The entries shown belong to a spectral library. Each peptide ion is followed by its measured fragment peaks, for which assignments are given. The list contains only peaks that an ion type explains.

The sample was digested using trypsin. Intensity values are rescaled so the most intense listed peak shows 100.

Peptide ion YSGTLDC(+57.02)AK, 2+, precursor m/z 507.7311
<pre>
• ion 136.077: 30 Imm-Y
• ion 147.114: 8 y1
• ion 223.112: 22 a2
• ion 251.104: 26 b2
• ion 409.166: 4 b4
• ion 493.212: 10 y4
• ion 498.731: 16 precursor-H2O^2+
• ion 606.289: 26 y5
• ion 637.287: 3 b6
• ion 707.332: 13 y6
• ion 746.351: 9 y7-H2O
• ion 764.365: 100 y7
• ion 833.373: 10 y8-H2O
• ion 851.394: 77 y8
</pre>
Estimated probability: 99%

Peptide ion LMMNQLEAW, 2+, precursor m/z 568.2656
<pre>
• ion 205.099: 40 y1
• ion 245.128: 40 b2
• ion 276.127: 100 y2
• ion 505.189: 80 MMNQ internal
• ion 518.262: 61 y4
• ion 590.279: 40 a5
• ion 618.264: 60 b5
• ion 731.354: 80 b6
• ion 842.390: 47 b7-H2O
• ion 860.392: 46 b7
• ion 931.434: 83 b8
</pre>
Estimated probability: 99%

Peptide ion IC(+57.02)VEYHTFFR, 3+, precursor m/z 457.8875
<pre>
• ion 110.071: 15 Imm-H
• ion 120.080: 15 Imm-F
• ion 136.075: 15 Imm-Y
• ion 274.124: 26 b2
• ion 322.184: 37 y2
• ion 500.244: 26 y7^2+
• ion 570.307: 78 y4
• ion 620.788: 22 y9-H2O^2+
• ion 629.794: 100 y9^2+
• ion 707.363: 67 y5
• ion 852.431: 8 y6-H2O
• ion 870.422: 23 y6
• ion 982.436: 15 y7-NH3
• ion 999.475: 96 y7
• ion 1098.538: 41 y8
</pre>
Estimated probability: 99%

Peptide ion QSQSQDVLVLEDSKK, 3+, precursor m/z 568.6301
<pre>
• ion 129.104: 11 y1-H2O
• ion 216.096: 22 b2
• ion 327.129: 28 b3-NH3
• ion 360.201: 49 y6^2+
• ion 477.269: 15 y4
• ion 606.306: 39 y5
• ion 656.263: 57 b6-H2O
• ion 674.284: 22 b6
• ion 719.400: 100 y6
• ion 818.456: 44 y7
• ion 868.405: 16 b8-H2O
• ion 931.545: 88 y8
• ion 1360.726: 33 y12
• ion 1471.786: 25 y13-NH3
• ion 1488.802: 14 y13
</pre>
Estimated probability: 99%